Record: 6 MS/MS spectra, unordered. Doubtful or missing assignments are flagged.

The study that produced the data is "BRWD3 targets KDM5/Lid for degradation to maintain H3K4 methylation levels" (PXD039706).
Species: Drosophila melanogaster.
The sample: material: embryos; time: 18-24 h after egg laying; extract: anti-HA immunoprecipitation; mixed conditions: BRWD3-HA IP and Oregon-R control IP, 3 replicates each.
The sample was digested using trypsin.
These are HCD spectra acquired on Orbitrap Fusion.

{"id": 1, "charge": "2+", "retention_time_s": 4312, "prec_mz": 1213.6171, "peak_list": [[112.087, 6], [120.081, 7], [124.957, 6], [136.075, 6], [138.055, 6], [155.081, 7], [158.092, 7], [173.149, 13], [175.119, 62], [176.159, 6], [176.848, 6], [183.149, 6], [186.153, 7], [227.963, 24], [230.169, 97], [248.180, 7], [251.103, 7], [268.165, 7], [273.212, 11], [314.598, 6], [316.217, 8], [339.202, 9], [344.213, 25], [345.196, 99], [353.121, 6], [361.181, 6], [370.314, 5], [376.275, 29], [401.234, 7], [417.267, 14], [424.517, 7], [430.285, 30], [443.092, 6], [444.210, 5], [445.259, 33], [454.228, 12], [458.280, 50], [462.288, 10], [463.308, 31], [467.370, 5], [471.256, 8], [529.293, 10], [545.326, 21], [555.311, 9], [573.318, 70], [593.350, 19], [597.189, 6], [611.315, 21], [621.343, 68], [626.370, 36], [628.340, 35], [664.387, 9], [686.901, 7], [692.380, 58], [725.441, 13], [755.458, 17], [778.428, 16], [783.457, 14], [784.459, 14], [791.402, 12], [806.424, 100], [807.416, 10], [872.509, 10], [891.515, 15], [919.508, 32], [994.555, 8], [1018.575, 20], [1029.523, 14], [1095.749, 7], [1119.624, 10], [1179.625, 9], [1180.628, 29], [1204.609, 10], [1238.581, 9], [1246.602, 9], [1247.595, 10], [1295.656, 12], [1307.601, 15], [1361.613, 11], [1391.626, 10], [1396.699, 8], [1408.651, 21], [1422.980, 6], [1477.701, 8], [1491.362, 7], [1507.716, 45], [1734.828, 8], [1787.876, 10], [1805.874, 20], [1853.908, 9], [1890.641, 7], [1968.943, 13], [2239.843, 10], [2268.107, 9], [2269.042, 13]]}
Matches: {"(tmt)-DLYANTVLS(-h2o)GGTTMYPGIADR": "70%", "(tmt)-DLYANTVLSGGT(-h2o)TMYPGIADR": "10%", "(tmt)-DLYANTVLSGGTT(-h2o)MYPGIADR": "10%"}
The doubt is over which residue is modified.
What each peak is for the leading candidate: y1+ 175.119 | y3+ 361.181 | y6+ 628.340 | y7+ 791.402 | y12+ 1238.581 | y13+ 1307.601 | y18+ 1805.874 | y19+ 1968.943 | b1+ 345.196 | b2+ 458.280 | b3+ 621.343 | b4+ 692.380 | b5+ 806.424 | b8+ 1119.624 | y1-NH3+ 158.092 | y6-NH3+ 611.315 | y18-H2O+ 1787.876 | a2+ 430.285 | a3+ 593.350 | a4+ 664.387 | a5+ 778.428 | prec-H2O++ 1204.609 | PGI internal 268.165 | VLS(-h2o)G internal 339.202 | PGIAD internal 454.228 | imm R-NH3 112.087 | imm Y 136.075 | whole tag 230.169

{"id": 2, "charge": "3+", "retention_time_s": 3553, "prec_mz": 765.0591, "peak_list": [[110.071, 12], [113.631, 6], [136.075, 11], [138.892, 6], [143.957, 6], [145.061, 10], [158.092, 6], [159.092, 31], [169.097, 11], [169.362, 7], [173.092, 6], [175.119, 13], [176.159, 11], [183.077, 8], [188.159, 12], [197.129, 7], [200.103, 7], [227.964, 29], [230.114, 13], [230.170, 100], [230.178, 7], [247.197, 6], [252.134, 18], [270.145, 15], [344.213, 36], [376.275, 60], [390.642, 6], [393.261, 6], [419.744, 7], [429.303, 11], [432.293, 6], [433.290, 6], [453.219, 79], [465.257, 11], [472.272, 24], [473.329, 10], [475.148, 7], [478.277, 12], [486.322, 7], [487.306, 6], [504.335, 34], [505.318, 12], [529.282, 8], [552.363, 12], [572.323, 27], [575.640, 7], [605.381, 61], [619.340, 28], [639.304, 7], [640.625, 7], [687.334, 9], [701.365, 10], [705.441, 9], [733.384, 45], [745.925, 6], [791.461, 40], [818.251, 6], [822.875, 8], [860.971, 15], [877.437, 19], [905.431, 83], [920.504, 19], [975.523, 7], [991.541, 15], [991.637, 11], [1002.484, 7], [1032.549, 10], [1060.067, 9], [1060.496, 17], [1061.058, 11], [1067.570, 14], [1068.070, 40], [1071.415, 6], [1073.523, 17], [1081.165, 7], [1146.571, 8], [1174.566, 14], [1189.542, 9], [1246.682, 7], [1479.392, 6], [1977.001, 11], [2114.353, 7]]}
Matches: {"(tmt)-NQFND(cam)PATQAEWTQK(tmt)": "90%"}
Formula: C95[13C]8H155N25[15N]2O32
Order not fixed by the main ion series: none
What each peak is: y1+ 376.275 | y2+ 504.335 | y3+ 605.381 | y4+ 791.461 | y5+ 920.504 | y6+ 991.541 | b1+ 344.213 | b2+ 472.272 | b3+ 619.340 | b4+ 733.384 | b5+ 905.431 | b6+ 1002.484 | b7+ 1073.523 | b8+ 1174.566 | y2-H2O+ 486.322 | y2-NH3+ 487.306 | a5+ 877.437 | a8+ 1146.571 | PAT-H2O internal 252.134 | PAT internal 270.145 | imm W 159.092 | whole tag 230.170

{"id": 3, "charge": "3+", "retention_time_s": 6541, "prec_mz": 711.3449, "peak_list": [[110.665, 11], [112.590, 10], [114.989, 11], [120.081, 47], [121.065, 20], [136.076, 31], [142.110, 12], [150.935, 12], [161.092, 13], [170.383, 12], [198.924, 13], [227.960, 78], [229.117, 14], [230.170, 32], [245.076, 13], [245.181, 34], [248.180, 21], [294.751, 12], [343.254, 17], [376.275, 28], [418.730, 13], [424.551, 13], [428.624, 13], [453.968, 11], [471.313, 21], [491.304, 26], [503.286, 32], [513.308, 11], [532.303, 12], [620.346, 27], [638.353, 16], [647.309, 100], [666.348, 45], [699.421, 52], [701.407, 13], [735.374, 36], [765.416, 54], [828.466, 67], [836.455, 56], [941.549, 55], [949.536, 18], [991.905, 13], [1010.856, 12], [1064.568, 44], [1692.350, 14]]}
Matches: {"(tmt)-LC(cam)YVALDFEQEMATAAA": "99%"}
Formula: C91[13C]4H147N20[15N]O30S2
Order not fixed by the main ion series: F8-A15
What each peak is: y2+ 161.092 | b1+ 343.254 | b2+ 503.286 | b3+ 666.348 | b4+ 765.416 | b5+ 836.455 | b6+ 949.536 | b7+ 1064.568 | a3+ 638.353 | imm F 120.081 | imm Y 136.076 | whole tag 230.170

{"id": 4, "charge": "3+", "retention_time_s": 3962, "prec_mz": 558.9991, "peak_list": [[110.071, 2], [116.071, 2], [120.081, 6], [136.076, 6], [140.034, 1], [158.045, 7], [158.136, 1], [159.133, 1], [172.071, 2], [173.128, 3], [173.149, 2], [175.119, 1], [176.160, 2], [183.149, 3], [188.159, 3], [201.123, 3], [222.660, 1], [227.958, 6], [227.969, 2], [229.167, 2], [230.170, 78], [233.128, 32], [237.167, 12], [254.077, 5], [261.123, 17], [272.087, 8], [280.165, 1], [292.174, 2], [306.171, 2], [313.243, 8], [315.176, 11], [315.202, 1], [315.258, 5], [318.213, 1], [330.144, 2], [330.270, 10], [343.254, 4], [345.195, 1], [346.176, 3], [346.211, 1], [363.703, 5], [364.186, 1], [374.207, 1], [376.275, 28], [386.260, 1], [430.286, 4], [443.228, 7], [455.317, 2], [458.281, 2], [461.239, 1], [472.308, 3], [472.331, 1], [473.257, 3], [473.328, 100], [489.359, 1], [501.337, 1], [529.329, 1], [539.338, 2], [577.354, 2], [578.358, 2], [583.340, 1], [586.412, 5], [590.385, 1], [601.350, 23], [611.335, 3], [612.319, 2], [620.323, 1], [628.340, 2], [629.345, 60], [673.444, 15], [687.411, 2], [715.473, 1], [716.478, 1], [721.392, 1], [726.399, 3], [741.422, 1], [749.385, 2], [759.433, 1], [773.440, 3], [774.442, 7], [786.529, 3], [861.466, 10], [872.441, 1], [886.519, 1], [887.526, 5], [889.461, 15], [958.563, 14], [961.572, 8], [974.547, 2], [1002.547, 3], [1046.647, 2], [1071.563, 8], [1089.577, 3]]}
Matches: {"(tmt)-GNK(succ)PYISLPK(tmt)": "85%"}
Formula: C72[13C]8H129N15[15N]2O21
Source protein: Small ribosomal subunit protein eS4 (RpS4, P41042)
Order not fixed by the main ion series: G1-K3
What each peak is: y1+ 376.275 | y2+ 473.328 | y2++ 237.167 | y3+ 586.412 | y4+ 673.444 | y5+ 786.529 | y7+ 1046.647 | b3+ 629.345 | b3++ 315.176 | b4+ 726.399 | b4++ 363.703 | b5+ 889.461 | b6+ 1002.547 | b7+ 1089.577 | y2-H2O+ 455.317 | b3-H2O+ 611.335 | b3-NH3+ 612.319 | b3-H2O++ 306.171 | b5-NH3+ 872.441 | b7-H2O+ 1071.563 | a3+ 601.350 | a5+ 861.466 | a6+ 974.547 | IS-CO internal 173.128 | IS internal 201.123 | PY-CO internal 233.128 | PY internal 261.123 | YIS-H2O internal 346.176 | YIS internal 364.186 | PYI internal 374.207 | PYIS internal 461.239 | imm Y 136.076 | whole tag 230.170

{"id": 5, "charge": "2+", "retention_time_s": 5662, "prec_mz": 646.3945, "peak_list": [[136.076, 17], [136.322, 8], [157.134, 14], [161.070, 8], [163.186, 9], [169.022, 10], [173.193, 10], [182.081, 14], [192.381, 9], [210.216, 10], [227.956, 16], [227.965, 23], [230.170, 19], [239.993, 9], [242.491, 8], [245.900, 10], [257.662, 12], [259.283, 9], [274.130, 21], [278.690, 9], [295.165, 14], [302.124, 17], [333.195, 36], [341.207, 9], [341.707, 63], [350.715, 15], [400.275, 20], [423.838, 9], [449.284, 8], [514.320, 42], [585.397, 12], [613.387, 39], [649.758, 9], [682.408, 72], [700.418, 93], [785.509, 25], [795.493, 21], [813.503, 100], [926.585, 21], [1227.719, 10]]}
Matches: {"(tmt)-VANVSLLALY": "99%"}
Formula: C58[13C]4H103N12[15N]O16
Source protein: Small ribosomal subunit protein uS12 (RpS23, Q8T3U2)
Order not fixed by the main ion series: V1-A2
What each peak is: y1+ 182.081 | y2+ 295.165 | b2+ 400.275 | b3+ 514.320 | b4+ 613.387 | b5+ 700.418 | b6+ 813.503 | b7+ 926.585 | b5-H2O+ 682.408 | b6-H2O+ 795.493 | a6+ 785.509 | imm Y 136.076 | whole tag 230.170

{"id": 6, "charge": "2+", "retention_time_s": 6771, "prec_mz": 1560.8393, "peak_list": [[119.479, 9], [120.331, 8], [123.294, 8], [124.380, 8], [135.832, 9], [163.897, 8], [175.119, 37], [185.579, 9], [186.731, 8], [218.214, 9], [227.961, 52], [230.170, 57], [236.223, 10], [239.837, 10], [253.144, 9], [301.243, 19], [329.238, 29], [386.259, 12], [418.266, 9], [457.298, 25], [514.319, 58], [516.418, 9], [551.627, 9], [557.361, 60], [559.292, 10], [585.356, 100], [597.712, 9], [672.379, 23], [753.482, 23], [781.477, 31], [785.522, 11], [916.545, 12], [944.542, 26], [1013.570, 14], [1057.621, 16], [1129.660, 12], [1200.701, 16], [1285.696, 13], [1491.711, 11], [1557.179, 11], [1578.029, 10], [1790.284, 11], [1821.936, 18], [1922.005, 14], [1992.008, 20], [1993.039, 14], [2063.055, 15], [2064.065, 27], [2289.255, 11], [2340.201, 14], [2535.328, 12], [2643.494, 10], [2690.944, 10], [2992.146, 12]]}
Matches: {"(tmt)-VGAGAPVYLAAVMEYLAAEVLELAGNAAR at M+2": "90%"}
Formula: C138[13C]4H229N34[15N]O41S
Order not fixed by the main ion series: P6-V7, A10-E19, V20-E22, A24-A28
What each peak is: y1+ 175.119 | y6+ 559.292 | y7+ 672.379 | y10+ 1013.570 | b1+ 329.238 | b2+ 386.259 | b3+ 457.298 | b4+ 514.319 | b5+ 585.356 | b7+ 781.477 | b8+ 944.542 | b9+ 1057.621 | a1+ 301.243 | a5+ 557.361 | a7+ 753.482 | a8+ 916.545 | whole tag 230.170